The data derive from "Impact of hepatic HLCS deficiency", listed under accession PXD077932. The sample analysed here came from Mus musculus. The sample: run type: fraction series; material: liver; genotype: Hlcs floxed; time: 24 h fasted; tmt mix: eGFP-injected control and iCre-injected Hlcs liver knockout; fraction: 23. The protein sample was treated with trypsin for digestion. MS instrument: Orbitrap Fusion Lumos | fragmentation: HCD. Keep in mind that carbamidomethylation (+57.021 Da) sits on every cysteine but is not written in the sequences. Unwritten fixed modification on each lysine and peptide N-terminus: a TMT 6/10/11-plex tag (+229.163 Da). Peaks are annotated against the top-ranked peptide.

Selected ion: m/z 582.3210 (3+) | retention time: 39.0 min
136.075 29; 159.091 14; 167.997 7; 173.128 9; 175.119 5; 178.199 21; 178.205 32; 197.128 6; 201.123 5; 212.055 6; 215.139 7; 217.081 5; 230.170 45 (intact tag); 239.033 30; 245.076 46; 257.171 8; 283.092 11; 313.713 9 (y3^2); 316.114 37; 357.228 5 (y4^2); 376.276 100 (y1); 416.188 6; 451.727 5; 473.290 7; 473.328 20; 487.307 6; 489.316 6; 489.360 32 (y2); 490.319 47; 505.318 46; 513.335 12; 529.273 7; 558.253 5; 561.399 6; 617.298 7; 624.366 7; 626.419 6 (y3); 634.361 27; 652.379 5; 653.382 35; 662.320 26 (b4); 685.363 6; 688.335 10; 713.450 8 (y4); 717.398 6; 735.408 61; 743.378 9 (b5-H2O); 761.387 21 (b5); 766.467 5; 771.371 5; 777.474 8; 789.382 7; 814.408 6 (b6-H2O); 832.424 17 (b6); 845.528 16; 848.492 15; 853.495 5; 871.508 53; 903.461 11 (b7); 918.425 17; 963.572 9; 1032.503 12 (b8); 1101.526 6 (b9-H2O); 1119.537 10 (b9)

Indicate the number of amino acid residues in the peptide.
The peptide has 12 residues.

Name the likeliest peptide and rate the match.
SESEVAAESHLK, 99%

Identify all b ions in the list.
b4, b5, b6, b7, b8 and b9.

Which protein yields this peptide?
Protein disulfide-isomerase A5 (Pdia5, Q921X9), residues 52 to 63.

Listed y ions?
y1, y2, y3 and y4.

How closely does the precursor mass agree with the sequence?
The calculated m/z comes out at 582.3209, for an error of +0.2 ppm.